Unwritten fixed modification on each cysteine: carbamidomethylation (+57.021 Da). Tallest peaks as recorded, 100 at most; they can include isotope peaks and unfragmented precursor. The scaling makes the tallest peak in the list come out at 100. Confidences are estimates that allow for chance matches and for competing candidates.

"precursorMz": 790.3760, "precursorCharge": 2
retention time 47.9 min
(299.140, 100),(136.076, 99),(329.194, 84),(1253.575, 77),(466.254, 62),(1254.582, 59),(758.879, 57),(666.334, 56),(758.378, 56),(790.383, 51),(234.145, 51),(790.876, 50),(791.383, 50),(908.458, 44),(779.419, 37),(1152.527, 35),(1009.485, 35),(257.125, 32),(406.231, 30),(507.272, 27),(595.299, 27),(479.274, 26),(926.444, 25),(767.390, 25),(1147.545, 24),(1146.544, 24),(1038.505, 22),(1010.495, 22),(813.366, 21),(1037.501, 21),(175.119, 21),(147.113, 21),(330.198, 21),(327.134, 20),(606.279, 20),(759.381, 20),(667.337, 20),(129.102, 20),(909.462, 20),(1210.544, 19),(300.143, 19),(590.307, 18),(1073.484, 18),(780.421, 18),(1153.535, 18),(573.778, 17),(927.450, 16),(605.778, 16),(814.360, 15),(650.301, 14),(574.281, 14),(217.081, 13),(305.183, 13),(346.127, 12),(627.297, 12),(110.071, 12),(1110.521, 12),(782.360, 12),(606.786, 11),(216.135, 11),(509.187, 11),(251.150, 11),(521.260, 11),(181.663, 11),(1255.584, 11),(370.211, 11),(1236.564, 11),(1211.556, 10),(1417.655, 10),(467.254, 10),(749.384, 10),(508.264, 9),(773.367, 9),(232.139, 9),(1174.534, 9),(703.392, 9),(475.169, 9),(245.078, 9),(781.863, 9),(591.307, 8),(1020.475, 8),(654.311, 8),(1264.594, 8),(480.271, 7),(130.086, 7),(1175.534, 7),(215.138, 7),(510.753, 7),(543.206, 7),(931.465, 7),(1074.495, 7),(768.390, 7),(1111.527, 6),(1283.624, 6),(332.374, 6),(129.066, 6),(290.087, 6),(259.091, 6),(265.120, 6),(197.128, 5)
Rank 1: AGQLHM[Oxidation]IYEDTASK, 99%
Molecular formula: C67H106N18O24S; Monoisotopic mass: 1578.7348 Da; Bonds covered: 12 of 13; Species: Mycobacterium tuberculosis
Annotated peaks:
110.071	immonium H
129.066	b(2)
129.102	y(1)-H2O
130.086	y(1)-NH3
136.076	immonium Y
147.113	y(1)
216.135	y(2)-H2O
234.145	y(2)
257.125	b(3)
305.183	y(3)
346.127	internal EDT
370.211	b(4)
406.231	y(4)
479.274	a(5)
507.272	b(5)
509.187	internal YEDT
521.260	y(5)
573.778	y(10)-CH4SO²⁺
574.281	y(10)-CH4SO²⁺+i
590.307	b(6)-CH4SO
591.307	b(6)-CH4SO+i
605.778	y(10)²⁺
606.279	y(10)²⁺+i
606.786	y(10)²⁺+2i
650.301	y(6)
654.311	b(6)
703.392	b(7)-CH4SO
749.384	b(7)-H2O
758.378	parent-CH4SO²⁺
758.879	parent-CH4SO²⁺+i
759.381	parent-CH4SO²⁺+2i
767.390	b(7)
768.390	b(7)+i
781.863	parent-NH3²⁺
782.360	parent-NH3²⁺+i
813.366	y(7)
926.444	y(8)
927.450	y(8)+i
1009.485	y(9)-CH4SO
1010.495	y(9)-CH4SO+i
1073.484	y(9)
1074.495	y(9)+i
1110.521	b(10)-CH4SO
1111.527	b(10)-CH4SO+i
1146.544	y(10)-CH4SO
1147.545	y(10)-CH4SO+i
1174.534	b(10)
1175.534	b(10)+i
1210.544	y(10)
1211.556	y(10)+i
Likely interfering peptide: YYTDEELAEHPGR (2+), giving y(1) 175.119, y(2) 232.139, b(2) 327.134, y(3) 329.194, y(4) 466.254, y(5) 595.299, y(6) 666.334, y(7) 779.419, y(8) 908.458, y(9) 1037.501, y(10) 1152.527, y(11) 1253.575

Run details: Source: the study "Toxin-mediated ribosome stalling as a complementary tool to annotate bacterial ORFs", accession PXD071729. The specimen is from Mycobacterium tuberculosis H37Rv. The protease here was trypsin. Which instrument? Orbitrap Eclipse.